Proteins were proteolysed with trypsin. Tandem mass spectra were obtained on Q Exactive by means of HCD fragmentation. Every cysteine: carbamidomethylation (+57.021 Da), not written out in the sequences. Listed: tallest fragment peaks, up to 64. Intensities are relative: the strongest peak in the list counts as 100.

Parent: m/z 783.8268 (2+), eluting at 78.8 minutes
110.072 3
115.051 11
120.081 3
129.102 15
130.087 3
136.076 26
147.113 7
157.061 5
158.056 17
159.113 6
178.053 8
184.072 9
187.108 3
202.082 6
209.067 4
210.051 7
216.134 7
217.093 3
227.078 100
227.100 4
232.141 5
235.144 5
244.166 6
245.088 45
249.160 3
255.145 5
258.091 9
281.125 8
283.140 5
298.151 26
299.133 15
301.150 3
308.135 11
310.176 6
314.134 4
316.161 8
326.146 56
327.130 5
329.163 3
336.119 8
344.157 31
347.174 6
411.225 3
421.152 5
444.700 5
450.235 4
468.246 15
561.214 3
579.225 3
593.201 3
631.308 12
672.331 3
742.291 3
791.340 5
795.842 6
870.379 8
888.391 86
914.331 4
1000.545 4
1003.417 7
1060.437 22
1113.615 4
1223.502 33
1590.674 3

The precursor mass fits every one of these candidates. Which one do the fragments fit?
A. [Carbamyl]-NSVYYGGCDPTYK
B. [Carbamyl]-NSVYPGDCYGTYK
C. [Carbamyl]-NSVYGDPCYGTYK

It is C, [Carbamyl]-NSVYGDPCYGTYK. Matched b and y ions stand at 8 for A, 11 for B and 14 for C.

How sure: 90%
Identified fragments:
  129.102 y1-H2O
  130.087 y1-NH3
  136.076 immonium Y
  147.113 y1
  158.056 b1
  159.113 internal SV-CO
  187.108 internal SV
  217.093 a2
  227.078 b2-H2O
  245.088 b2
  258.091 internal PC
  310.176 y2
  316.161 a3
  326.146 b3-H2O
  327.130 b3-NH3
  336.119 internal YGD
  344.157 b3
  411.225 y3
  421.152 internal PCY
  444.700 y7++
  450.235 y4-H2O
  468.246 y4
  579.225 internal PCYGT
  631.308 y5
  742.291 internal PCYGTY
  791.340 y6
  870.379 y7-H2O
  888.391 y7
  1003.417 y8
  1060.437 y9
  1223.502 y10